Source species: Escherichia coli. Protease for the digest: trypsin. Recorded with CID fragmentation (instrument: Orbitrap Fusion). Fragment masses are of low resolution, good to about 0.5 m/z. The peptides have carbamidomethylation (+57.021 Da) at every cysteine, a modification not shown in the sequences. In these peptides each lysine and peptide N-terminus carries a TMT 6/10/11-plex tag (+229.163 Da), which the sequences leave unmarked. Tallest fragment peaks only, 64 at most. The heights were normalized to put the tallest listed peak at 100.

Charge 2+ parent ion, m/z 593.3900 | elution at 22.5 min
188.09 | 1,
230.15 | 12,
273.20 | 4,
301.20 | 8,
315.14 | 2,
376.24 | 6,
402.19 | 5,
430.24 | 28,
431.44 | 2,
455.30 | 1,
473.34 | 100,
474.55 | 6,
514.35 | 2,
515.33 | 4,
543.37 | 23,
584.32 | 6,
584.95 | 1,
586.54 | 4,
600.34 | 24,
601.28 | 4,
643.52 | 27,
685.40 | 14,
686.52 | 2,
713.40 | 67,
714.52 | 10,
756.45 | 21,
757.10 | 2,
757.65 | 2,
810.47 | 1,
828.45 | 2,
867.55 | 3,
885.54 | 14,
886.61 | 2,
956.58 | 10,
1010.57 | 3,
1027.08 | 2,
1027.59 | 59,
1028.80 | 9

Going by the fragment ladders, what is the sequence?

The neutral mass of the precursor (m/z 593.3900, 2+) is 1184.765 Da.

y series | from C-terminus | start H2O + H+ (19.018):
y1 376.24: +357.22 = K(+229.16)
y2 473.34: +97.10 = P
y3 586.54: +113.20 = L/I
y4 643.52: +56.98 = G
y5 756.45: +112.93 = L/I
y6 885.54: +129.09 = E
What remains between the final y ion and the whole peptide (MH+)? 300.23 = A with the terminal +229.16

b series, N-terminal end first, starting from the mass of a proton (1.007):
b1 301.20: +300.19 = A with the terminal +229.16
b2 430.24: +129.04 = E
b3 543.37: +113.13 = L/I
b4 600.34: +56.97 = G
b5 713.40: +113.06 = L/I
b6 810.47: +97.07 = P
Final b -> MH+ less water: 357.29 = K(+229.16)

The assignment is AELGIPK, and calculation gives its mass as 1184.753 Da. Caveat: nothing in these steps tells L from I.

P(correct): 99%
Labelled peaks:
a1 273.20
b1 301.20
y1 376.24
a2 402.19
b2 430.24
y2-H2O 455.30
y2 473.34
a3 515.33
b3 543.37
prec-H2O++ 584.32
y3 586.54
b4 600.34
b4 isotope 601.28
y4 643.52
a5 685.40
b5 713.40
b5 isotope 714.52
y5 756.45
b6 810.47
y6-H2O 867.55
y6 885.54
y6 isotope 886.61